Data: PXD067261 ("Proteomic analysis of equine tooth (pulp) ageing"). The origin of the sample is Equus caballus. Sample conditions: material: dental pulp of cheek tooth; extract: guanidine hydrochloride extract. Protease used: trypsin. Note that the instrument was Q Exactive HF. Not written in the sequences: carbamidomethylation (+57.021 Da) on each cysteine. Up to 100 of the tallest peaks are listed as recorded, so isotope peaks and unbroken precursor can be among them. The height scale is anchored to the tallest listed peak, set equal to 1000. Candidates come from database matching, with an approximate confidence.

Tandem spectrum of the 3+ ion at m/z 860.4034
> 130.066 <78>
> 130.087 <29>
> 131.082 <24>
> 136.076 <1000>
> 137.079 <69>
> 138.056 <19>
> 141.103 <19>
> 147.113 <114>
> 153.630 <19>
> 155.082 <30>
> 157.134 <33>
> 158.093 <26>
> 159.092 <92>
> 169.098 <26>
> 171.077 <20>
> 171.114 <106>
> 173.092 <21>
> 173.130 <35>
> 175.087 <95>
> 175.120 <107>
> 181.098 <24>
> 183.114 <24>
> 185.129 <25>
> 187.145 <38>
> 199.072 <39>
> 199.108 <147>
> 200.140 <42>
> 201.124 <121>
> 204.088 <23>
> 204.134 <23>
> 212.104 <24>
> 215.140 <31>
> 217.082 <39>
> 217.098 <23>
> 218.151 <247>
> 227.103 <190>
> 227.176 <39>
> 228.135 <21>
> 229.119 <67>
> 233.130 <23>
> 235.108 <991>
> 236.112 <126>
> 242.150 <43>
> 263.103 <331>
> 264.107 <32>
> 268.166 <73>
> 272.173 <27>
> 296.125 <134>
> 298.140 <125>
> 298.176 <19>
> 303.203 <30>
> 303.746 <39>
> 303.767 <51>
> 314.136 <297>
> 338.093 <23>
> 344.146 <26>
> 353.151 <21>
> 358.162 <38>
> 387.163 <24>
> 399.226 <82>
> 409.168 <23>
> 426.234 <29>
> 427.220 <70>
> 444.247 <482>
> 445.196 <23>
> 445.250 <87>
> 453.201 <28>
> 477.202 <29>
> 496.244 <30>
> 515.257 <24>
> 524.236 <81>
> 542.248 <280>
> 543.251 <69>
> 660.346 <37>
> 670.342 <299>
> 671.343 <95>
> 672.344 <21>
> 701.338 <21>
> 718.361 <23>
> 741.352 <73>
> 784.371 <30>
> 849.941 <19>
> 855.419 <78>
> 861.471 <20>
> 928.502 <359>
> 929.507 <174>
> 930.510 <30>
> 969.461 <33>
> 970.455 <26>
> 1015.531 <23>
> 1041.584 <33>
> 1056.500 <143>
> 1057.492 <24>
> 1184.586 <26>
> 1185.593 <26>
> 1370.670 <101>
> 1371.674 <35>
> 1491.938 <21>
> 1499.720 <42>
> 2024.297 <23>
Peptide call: DFYPTDIDIEWKSNGQPEPEAK
Confidence in the match: high
Calculated monoisotopic mass: 2578.1864 Da
Mass error: +0.8 ppm
Cleavages seen: 11 of 21
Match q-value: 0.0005
Protein: Immunoglobulin heavy constant mu (IGHM, A0A5F5PLA4)
Measured neutral mass: 2578.188 Da
Residues whose order the peaks leave open: D1-F2, Y3-I9, G15-Q16, P17-E18, P19-E20
Explained peaks: 147.113 -> y1, 218.151 -> y2, 444.247 -> y4, 670.342 -> y6, 855.419 -> y8, 969.461 -> y9, 1056.500 -> y10, 1184.586 -> y11, 1370.670 -> y12, 1499.720 -> y13, 263.103 -> b2, 130.087 -> y1-NH3, 200.140 -> y2-H2O, 201.124 -> y2-NH3, 426.234 -> y4-H2O, 427.220 -> y4-NH3, 741.352 -> y13-H2O^2, 235.108 -> a2, 171.114 -> PT-CO internal, 181.098 -> PT-H2O internal, 199.072 -> TD-H2O internal, 199.108 -> PT internal, 217.082 -> TD internal, 227.103 -> PE internal, 229.119 -> DI internal, 296.125 -> PTD-H2O internal, 298.140 -> PEA internal, 314.136 -> PTD internal, 344.146 -> DID internal, 358.162 -> DIE internal, 387.163 -> SNGQ internal, 445.196 -> TDID internal, 453.201 -> PEPE internal, 477.202 -> YPTD internal, 524.236 -> PEPEA internal, 542.248 -> PTDID internal, 136.076 -> imm(Y), 159.092 -> imm(W), 137.079 -> imm(Y) iso1, 236.112 -> a2 iso1, 264.107 -> b2 iso1, 445.250 -> y4 iso1, 543.251 -> PTDID internal iso1, 671.343 -> y6 iso1, 672.344 -> y6 iso2, 1185.593 -> y11 iso1, 1371.674 -> y12 iso1